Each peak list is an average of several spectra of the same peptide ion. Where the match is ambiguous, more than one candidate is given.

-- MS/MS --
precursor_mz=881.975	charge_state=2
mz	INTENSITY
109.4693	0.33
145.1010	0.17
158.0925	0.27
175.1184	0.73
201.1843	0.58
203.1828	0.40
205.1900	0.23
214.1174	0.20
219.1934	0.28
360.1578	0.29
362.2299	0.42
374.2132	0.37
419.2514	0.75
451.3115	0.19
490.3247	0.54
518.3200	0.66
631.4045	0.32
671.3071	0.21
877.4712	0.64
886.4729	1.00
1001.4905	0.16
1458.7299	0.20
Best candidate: [iTRAQ8plex]-GGVIMDVVNAEQAR
Est. probability: 0.99
PTMs: an iTRAQ 8-plex tag on the N-terminus
Molecular formula: C67[13C]7H127N22[15N]O24S
Labelled peaks:
175.1184,y1
374.2132,y3
886.4729,y8
1001.4905,y9
362.2299,b1
419.2514,b2
518.3200,b3
631.4045,b4
877.4712,b6
158.0925,y1-NH3
671.3071,y6-NH3
490.3247,a3
214.1174,int(VN)
360.1578,int(IMD)

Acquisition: Sample origin: Arabidopsis thaliana. Spectra were acquired by HCD fragmentation.